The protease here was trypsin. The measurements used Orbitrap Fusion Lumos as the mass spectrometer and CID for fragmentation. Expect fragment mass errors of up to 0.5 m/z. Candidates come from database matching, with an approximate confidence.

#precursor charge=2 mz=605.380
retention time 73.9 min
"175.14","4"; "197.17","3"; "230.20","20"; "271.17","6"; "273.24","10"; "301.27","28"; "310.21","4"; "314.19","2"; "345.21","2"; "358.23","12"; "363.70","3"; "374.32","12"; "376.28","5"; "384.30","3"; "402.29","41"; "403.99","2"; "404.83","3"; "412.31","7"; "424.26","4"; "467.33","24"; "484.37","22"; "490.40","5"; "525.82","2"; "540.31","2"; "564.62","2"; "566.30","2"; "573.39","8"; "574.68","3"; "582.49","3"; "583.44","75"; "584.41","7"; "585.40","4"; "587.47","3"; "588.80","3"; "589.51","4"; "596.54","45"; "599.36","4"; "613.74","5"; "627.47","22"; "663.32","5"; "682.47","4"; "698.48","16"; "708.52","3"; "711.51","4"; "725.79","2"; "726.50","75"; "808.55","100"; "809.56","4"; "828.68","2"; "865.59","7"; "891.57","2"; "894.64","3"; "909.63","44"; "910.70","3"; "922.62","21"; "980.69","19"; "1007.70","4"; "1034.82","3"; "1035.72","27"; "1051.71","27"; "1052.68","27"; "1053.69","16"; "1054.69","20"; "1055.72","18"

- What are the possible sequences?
  - [+229.1629]-ATPQVPVLR (confidence 0.99)

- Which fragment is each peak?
  y1 175.14 | y2-NH3 271.17 | a1 273.24 | b1 301.27 | a2 374.32 | b2-H2O 384.30 | b2 402.29 | y7++ 404.83 | y4-NH3 467.33 | y4 484.37 | y5 583.44 | y5 13C 584.41 | prec-H2O++ 596.54 | b4 627.47 | a5 698.48 | b5-H2O 708.52 | y6 711.51 | b5 726.50 | y7 808.55 | y7 13C 809.56 | y8-H2O 891.57 | a7 894.64 | y8 909.63 | y8 13C 910.70 | b7 922.62 | a8 1007.70 | b8 1035.72

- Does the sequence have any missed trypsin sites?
  It has none.

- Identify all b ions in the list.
  b1, b2, b4, b5, b7 and b8.

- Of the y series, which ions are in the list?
  y1, y4, y5, y6, y7 and y8.